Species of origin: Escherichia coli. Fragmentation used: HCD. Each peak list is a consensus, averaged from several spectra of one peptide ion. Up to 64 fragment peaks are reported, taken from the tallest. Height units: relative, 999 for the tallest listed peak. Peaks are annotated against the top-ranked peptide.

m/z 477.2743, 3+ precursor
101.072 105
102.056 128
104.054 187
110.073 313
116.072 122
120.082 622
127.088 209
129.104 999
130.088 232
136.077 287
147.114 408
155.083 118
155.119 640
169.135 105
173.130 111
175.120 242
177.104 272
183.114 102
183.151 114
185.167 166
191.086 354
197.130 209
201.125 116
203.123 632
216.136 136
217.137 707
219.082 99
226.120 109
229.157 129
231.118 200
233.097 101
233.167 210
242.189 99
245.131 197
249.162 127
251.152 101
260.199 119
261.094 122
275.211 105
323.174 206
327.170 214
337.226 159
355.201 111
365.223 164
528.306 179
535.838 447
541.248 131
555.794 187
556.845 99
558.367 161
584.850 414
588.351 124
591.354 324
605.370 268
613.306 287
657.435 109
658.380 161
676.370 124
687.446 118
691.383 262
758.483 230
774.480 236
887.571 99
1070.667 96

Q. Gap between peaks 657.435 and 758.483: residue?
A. The interval measures 101.048 and matches threonine (T), residue mass 101.048.

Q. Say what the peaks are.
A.
129.104,y1-H2O
203.123,a2
535.838,y10(2+)
147.114,y1
591.354,y11-H2O(2+)
130.088,y1-NH3
758.483,y7
231.118,b2
104.054,imm(M)
558.367,y5
102.056,imm(E)
260.199,y2
657.435,y6
101.072,imm(Q)
242.189,y2-H2O
1070.667,y10

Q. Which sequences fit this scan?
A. VMEPSKTVGQLLK
Confidence in the match: secure